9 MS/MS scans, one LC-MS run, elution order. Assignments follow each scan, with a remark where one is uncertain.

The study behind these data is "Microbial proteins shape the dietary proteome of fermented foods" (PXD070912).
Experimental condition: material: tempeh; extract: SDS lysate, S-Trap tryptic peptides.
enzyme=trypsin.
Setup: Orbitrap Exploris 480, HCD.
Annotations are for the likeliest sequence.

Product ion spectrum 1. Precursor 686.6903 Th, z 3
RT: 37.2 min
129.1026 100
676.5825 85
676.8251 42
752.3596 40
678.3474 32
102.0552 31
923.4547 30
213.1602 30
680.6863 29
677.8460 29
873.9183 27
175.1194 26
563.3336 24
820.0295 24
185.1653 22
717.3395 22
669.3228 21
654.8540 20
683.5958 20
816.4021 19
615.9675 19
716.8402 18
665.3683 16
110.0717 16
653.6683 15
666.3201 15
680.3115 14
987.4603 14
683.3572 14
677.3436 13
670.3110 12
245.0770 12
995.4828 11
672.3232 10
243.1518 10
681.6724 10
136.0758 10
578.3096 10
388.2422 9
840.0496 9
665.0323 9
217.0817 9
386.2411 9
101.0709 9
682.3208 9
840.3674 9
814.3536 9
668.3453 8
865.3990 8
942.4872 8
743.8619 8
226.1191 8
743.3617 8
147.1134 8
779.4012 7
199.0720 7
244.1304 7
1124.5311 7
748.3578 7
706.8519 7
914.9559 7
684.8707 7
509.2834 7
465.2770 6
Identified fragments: 110.07 [imm(H)]; 136.08 [imm(Y)]; 175.12 [y1]; 185.17 [a2]; 213.16 [b2]; 388.24 [y3]; 615.97 [y18(3+)]; 653.67 [y19(3+)]; 666.32 [y13(2+)]; 680.69 [precursor-18(3+)]; 716.84 [y14(2+)]; 717.34 [y14(2+) M+1]; 752.36 [y15(2+)]; 816.40 [y16(2+)]; 865.40 [y17-17(2+)]; 873.92 [y17(2+)]; 923.45 [y18(2+)]
Proposed peptide: VLVDKATGASYNAHGAN[+0.9840]GRR 0.70; alternatively VLVDKATGASYN[+0.9840]AHGANGRR 0.15; alternatively another sequence or form 0.15
Localization is not certain.

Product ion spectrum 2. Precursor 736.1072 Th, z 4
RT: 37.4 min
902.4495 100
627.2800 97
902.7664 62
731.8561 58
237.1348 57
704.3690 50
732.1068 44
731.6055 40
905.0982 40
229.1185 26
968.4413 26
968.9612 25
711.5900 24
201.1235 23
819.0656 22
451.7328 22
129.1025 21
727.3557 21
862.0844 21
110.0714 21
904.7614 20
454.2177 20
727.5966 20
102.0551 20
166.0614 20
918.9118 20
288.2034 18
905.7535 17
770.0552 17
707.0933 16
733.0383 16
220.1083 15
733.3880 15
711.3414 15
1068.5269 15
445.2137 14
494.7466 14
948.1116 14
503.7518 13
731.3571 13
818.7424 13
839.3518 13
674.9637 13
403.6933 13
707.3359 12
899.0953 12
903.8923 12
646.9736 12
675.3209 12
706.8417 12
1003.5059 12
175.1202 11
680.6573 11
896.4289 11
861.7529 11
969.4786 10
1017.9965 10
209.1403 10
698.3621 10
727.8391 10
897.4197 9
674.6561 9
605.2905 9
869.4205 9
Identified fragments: 102.06 [imm(E)]; 110.07 [imm(H)]; 129.10 [y1-18]; 209.14 [a2]; 237.13 [b2]; 403.69 [b7(2+)]; 445.21 [b8-18(2+)]; 451.73 [y9(2+)]; 454.22 [b8(2+)]; 494.75 [b9-18(2+)]; 503.75 [b9(2+)]; 605.29 [y6]; 646.97 [b17(3+)]; 680.66 [b18(3+)]; 711.34 [y26(4+)]; 711.59 [y26(4+) M+1]; 731.61 [precursor-18(4+)]; 731.86 [precursor-17(4+)]; 732.11 [precursor-17(4+) M+1]; 897.42 [b16-17(2+)]; 948.11 [y26(3+)]; 1003.51 [y10]; 1018.00 [y19(2+)]; 1068.53 [y20(2+)]
Proposed peptide: VHTTTHETVVTTHNHN[+0.9840]QTPSINASGEK 0.35; alternatively VHTTTHETVVTTHN[+0.9840]HNQTPSINASGEK 0.35; alternatively VHTTTHETVVTTHNHNQ[+0.9840]TPSINASGEK 0.10; alternatively another sequence or form 0.20
Localization is not certain.

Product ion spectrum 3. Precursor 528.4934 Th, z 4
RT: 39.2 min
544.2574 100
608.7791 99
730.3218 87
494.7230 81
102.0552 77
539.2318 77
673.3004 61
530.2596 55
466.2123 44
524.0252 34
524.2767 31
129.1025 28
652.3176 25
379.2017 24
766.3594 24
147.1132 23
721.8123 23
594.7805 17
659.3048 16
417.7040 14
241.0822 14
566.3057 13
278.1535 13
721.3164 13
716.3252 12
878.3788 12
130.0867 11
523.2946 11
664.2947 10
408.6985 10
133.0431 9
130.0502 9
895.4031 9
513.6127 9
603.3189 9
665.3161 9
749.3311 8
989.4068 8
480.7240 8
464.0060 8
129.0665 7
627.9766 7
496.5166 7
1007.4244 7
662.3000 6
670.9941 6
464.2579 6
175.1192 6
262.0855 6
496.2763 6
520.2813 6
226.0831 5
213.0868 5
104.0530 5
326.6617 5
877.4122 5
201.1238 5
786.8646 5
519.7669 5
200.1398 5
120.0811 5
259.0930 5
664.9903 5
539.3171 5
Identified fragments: 102.06 [imm(E)]; 104.05 [imm(M)]; 129.10 [y1-18]; 130.09 [y1-17]; 133.04 [imm(C(cam))]; 147.11 [y1]; 241.08 [int(EE-18)]; 259.09 [int(EE)]; 262.09 [int(C[+57.0215]T)]; 278.15 [y2]; 326.66 [y5(2+)]; 379.20 [y3]; 408.70 [b7(2+)]; 466.21 [b8(2+)]; 494.72 [b9(2+)]; 539.23 [y4]; 544.26 [b10(2+)]; 608.78 [b11(2+)]; 652.32 [y5]; 664.29 [b12-18(2+)]; 673.30 [b12(2+)]; 721.32 [b13-18(2+)]; 721.81 [b13-17(2+)]; 730.32 [b13(2+)]; 749.33 [y6-17]; 766.36 [y6]; 786.86 [b14(2+)]; 878.38 [y7-17]; 895.40 [y7]; 1007.42 [y8-17]
Proposed peptide: GRGC[+57.0215]QTRN[+0.9840]GVEENIC[+57.0215]TMK 0.95
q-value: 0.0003

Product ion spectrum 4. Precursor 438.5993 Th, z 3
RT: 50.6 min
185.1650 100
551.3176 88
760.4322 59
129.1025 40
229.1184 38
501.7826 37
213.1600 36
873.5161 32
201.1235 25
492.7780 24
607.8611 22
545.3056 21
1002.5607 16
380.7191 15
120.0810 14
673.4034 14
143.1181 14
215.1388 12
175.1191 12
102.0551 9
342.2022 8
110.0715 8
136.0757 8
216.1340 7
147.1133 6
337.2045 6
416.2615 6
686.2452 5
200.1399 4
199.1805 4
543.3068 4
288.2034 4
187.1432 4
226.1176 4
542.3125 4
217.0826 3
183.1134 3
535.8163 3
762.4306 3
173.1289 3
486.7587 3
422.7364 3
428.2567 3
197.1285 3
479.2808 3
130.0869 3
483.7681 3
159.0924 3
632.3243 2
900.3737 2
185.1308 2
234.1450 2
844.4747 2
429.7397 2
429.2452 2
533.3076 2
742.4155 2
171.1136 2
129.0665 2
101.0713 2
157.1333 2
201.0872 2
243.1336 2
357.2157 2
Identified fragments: 101.07 [imm(Q)]; 102.06 [imm(E)]; 173.13 [int(LS-28)]; 175.12 [y1]; 183.11 [int(LS-18)]; 185.17 [a2]; 201.12 [int(LS)]; 213.16 [b2]; 215.14 [int(EL-28)]; 216.13 [int(SK)]; 229.12 [int(VE)]; 243.13 [int(EL)]; 288.20 [y2]; 337.20 [y5(2+)]; 342.20 [int(IVE)]; 380.72 [y6(2+)]; 416.26 [y3]; 428.26 [y7-18(2+)]; 492.78 [y8-18(2+)]; 501.78 [y8(2+)]; 542.31 [y9-18(2+)]; 545.31 [y4]; 551.32 [y9(2+)]; 607.86 [y10(2+)]; 673.40 [y5]; 742.42 [y6-18]; 760.43 [y6]; 873.52 [y7]; 1002.56 [y8]
Proposed peptide: VIVELSKEQIR 0.50; alternatively VIVEISKEQIR 0.50
The I/L forms fit the peaks equally well.

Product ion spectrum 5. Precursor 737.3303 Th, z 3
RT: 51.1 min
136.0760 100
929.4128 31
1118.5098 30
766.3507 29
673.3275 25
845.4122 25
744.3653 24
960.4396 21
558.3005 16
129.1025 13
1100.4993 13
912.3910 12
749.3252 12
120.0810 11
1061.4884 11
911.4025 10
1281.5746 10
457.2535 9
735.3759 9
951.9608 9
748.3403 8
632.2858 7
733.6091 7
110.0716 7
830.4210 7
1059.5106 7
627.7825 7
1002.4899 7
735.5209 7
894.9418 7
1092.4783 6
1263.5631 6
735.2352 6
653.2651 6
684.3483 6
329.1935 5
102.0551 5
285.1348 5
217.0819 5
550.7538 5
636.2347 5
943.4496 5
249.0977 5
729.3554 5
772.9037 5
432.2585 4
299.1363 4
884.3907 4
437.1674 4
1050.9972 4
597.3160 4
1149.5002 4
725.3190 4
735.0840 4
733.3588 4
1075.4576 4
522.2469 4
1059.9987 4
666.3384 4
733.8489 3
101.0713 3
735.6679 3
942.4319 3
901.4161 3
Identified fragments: 101.07 [a1]; 110.07 [imm(H)]; 136.08 [imm(Y)]; 217.08 [int(N[+0.9840]T)]; 249.10 [b2-17]; 329.19 [y3]; 437.17 [int(YGTD)]; 457.25 [y5]; 522.25 [y11-18(2+)]; 550.75 [y12-18(2+)]; 558.30 [y6]; 632.29 [y13-18(2+)]; 636.23 [b7-17]; 653.27 [b7]; 673.33 [y7]; 744.37 [y8]; 748.34 [b8-18]; 749.33 [b8-17]; 766.35 [b8]; 845.41 [y9]; 901.42 [a9]; 911.40 [b9-18]; 912.39 [b9-17]; 929.41 [b9]; 942.43 [y10-18]; 960.44 [y10]; 1061.49 [y11]; 1075.46 [b10-17]; 1092.48 [b10]; 1100.50 [y12-18]; 1118.51 [y12]; 1149.50 [b11]; 1263.56 [y13-18]; 1281.57 [y13]
Proposed peptide: QHGN[+0.9840]TGGLYYGTDTADTGAGPR 0.90
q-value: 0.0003

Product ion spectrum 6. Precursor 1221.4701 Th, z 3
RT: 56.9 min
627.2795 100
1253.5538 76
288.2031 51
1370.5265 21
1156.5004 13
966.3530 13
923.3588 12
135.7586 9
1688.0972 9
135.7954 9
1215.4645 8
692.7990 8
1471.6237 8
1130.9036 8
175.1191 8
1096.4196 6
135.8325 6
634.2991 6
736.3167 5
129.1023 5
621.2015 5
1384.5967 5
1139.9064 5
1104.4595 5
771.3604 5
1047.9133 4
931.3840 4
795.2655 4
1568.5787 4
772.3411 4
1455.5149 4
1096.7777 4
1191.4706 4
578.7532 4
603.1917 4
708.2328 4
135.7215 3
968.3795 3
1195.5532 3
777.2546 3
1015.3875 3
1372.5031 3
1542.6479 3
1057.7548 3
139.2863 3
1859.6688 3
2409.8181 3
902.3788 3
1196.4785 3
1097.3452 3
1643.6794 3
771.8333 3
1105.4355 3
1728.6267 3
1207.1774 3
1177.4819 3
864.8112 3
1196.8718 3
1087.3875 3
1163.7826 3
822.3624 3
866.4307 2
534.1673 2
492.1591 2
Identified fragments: 175.12 [y1]; 288.20 [y2]; 492.16 [b5]; 578.75 [y9(2+)]; 603.19 [b6-18]; 621.20 [b6]; 627.28 [y10(2+)]; 634.30 [y5]; 692.80 [y11(2+)]; 708.23 [b7]; 736.32 [y12(2+)]; 771.36 [y6]; 771.83 [y13(2+)]; 772.34 [y13(2+) M+1]; 777.25 [b8-18]; 795.27 [b8]; 822.36 [y14(2+)]; 864.81 [b15(2+)]; 902.38 [y15(2+)]; 923.36 [b9]; 931.38 [y7]; 1047.91 [y17(2+)]; 1087.39 [b19-18(2+)]; 1104.46 [y18(2+)]; 1130.90 [b20-18(2+)]; 1139.91 [b20(2+)]; 1156.50 [y9]; 1215.46 [precursor-18(3+)]; 1253.55 [y10]; 1370.53 [y22(2+)]; 1384.60 [y11]; 1455.51 [b13]; 1471.62 [y12]; 1542.65 [y13]; 1568.58 [b14]; 1688.10 [b29(2+)]; 1728.63 [b15]; 1859.67 [b16]; 2409.82 [b21]
Proposed peptide: SSSDDESSKPC[+57.0215]C[+57.0215]DLC[+57.0215]MC[+57.0215]TASMPPQC[+57.0215]HC[+57.0215]ADIR 0.99
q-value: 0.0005
Cleavage: one end was not made by the enzyme

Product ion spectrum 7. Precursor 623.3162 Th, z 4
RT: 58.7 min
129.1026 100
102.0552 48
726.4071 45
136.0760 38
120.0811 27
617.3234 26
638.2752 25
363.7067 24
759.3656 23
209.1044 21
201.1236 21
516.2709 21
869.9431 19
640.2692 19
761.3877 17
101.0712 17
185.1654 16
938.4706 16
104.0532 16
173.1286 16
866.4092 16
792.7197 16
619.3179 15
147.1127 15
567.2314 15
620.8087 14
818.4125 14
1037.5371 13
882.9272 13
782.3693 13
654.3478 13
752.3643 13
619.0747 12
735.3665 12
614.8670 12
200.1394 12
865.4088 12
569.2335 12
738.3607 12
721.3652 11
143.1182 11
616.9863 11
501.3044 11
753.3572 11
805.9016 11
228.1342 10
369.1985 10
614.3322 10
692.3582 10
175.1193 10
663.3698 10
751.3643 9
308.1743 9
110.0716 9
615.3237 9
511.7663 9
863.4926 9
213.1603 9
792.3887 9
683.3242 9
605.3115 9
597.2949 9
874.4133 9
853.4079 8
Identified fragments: 102.06 [imm(E)]; 110.07 [imm(H)]; 120.08 [imm(F)]; 136.08 [imm(Y)]; 175.12 [y1]; 363.71 [y6(2+)]; 369.20 [y3]; 516.27 [y4]; 620.81 [y11(2+)]; 726.41 [y6]; 761.39 [b14(2+)]; 818.41 [b15(2+)]; 874.41 [b16-17(2+)]; 882.93 [b16(2+)]
Proposed peptide: SGTRN[+0.9840]KEYLTVGVDNEPIFHGR 0.60; alternatively another sequence or form 0.40

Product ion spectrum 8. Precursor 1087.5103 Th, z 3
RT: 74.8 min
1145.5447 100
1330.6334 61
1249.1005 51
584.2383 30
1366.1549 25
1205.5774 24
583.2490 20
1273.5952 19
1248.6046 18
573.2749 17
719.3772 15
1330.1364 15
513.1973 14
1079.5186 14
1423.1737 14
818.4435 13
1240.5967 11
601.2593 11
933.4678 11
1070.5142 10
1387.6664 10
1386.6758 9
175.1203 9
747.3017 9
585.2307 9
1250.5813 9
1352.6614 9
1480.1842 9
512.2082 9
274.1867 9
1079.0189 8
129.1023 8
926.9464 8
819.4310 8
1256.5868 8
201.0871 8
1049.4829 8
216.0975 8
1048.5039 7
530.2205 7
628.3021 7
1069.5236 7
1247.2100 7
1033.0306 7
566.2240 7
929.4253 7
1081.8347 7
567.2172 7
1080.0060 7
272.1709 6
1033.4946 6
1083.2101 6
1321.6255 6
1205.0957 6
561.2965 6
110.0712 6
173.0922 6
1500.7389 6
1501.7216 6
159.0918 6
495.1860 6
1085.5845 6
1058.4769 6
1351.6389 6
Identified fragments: 110.07 [imm(H)]; 173.09 [a2]; 175.12 [y1]; 201.09 [b2]; 216.10 [int(TN)]; 274.19 [y2]; 512.21 [b5-18]; 513.20 [b5-17]; 530.22 [b5]; 561.30 [y5]; 573.27 [y11(2+)]; 583.25 [b6-18]; 584.24 [b6-17]; 601.26 [b6]; 628.30 [y12-18(2+)]; 719.38 [y7]; 747.30 [b7-17]; 818.44 [y8]; 926.95 [y17(2+)]; 933.47 [y9]; 1033.03 [y19(2+)]; 1048.50 [y10]; 1049.48 [b19-18(2+)]; 1058.48 [b19(2+)]; 1081.83 [precursor-17(3+)]; 1145.54 [y11]; 1205.58 [y22(2+)]; 1240.60 [y23-17(2+)]; 1249.10 [y23(2+)]; 1256.59 [y12-17]; 1273.60 [y12]; 1321.63 [y24-18(2+)]; 1330.63 [y24(2+)]; 1366.15 [y25(2+)]; 1386.68 [y13]; 1423.17 [y26(2+)]; 1480.18 [y27(2+)]; 1501.72 [y14]
Proposed peptide: EATNNAYSN[+0.9840]TEVIHDVN[+0.9840]IQPDDVSATGEVR 0.75; alternatively another sequence or form 0.25

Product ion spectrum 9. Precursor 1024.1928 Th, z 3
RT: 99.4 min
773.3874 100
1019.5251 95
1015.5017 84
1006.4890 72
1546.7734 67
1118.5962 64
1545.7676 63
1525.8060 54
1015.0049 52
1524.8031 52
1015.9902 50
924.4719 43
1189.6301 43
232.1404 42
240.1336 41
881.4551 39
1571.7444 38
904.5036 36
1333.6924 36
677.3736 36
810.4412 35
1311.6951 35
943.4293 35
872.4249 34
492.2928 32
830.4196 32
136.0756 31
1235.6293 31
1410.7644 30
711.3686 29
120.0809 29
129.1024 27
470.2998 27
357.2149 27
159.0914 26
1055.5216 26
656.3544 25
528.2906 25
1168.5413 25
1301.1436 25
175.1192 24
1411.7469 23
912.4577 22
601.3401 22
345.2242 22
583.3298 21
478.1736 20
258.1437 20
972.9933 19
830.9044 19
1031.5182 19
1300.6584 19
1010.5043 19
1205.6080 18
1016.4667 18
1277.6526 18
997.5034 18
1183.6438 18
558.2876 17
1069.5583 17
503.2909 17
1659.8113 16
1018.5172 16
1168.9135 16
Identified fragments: 120.08 [imm(F)]; 175.12 [y1]; 232.14 [y2]; 240.13 [b3-18]; 258.14 [b3]; 345.22 [y3]; 357.21 [b4]; 470.30 [b5]; 492.29 [y4]; 583.33 [b6-18]; 601.34 [b6]; 656.35 [b12(2+)]; 677.37 [y6]; 711.37 [int(PKNELE)]; 773.39 [y15(2+)]; 830.90 [y16(2+)]; 904.50 [y8]; 1018.52 [precursor-17(3+)]; 1019.53 [y9]; 1069.56 [b10]; 1118.60 [y10]; 1189.63 [y11]; 1235.63 [y23(2+)]; 1301.14 [y24(2+)]; 1311.70 [b12]; 1333.69 [y13]; 1410.76 [b13]; 1525.81 [b14]; 1545.77 [y15]; 1546.77 [y15 M+1]
Proposed peptide: GTVVLMPKNELEVN[+0.9840]PDGSAVDNLNAFLGR 0.65; alternatively GTVVLMPKNELEVNPDGSAVDNLNAFLGR as its M+1 isotope 0.30
The extra dalton could be deamidation or an isotope peak.